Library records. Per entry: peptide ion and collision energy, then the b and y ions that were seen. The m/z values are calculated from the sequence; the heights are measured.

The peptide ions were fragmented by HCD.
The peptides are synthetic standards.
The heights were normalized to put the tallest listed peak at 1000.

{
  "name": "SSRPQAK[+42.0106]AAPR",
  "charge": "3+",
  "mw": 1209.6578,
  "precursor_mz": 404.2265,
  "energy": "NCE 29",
  "msms": {"880.500": [20, "y8"], "797.426": [40, "b7"], "783.447": [20, "y7"], "655.389": [150, "y6"], "627.321": [250, "b6"], "584.352": [220, "y5"], "562.320": [260, "y10++"], "556.284": [140, "b5"], "518.804": [130, "y9++"], "440.754": [50, "y8++"], "434.735": [20, "b8++"], "428.225": [20, "b4"], "414.246": [1000, "y4"], "399.217": [100, "b7++"], "343.209": [290, "y3"], "331.172": [140, "b3"], "328.198": [20, "y6++"], "292.679": [80, "y5++"], "278.646": [40, "b5++"], "272.172": [200, "y2"], "175.119": [110, "y1"], "175.071": [20, "b2"], "172.108": [20, "y3++"]}
}

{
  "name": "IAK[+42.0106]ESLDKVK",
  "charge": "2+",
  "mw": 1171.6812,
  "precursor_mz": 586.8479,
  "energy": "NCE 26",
  "msms": {"1059.604": [190, "y9"], "1026.583": [230, "b9"], "988.567": [450, "y8"], "927.515": [110, "b8"], "818.462": [590, "y7"], "799.420": [160, "b7"], "689.419": [370, "y6"], "602.387": [90, "y5"], "571.309": [40, "b5"], "530.306": [980, "y9++"], "494.787": [1000, "y8++"], "489.303": [80, "y4"], "484.277": [90, "b4"], "374.276": [170, "y3"], "355.234": [370, "b3"], "246.181": [130, "y2"], "185.128": [230, "b2"], "147.113": [350, "y1"]}
}

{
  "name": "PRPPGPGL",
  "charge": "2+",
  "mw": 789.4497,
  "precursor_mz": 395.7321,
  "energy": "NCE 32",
  "msms": {"693.404": [180, "y7"], "659.362": [280, "b7"], "537.303": [320, "y6"], "505.288": [1000, "b5"], "440.250": [110, "y5"], "351.214": [30, "b3"], "343.198": [50, "y4"], "330.185": [110, "b7++"], "301.674": [40, "b6++"], "286.176": [190, "y3"], "254.161": [430, "b2"], "253.148": [100, "b5++"], "189.123": [10, "y2"], "132.102": [90, "y1"]}
}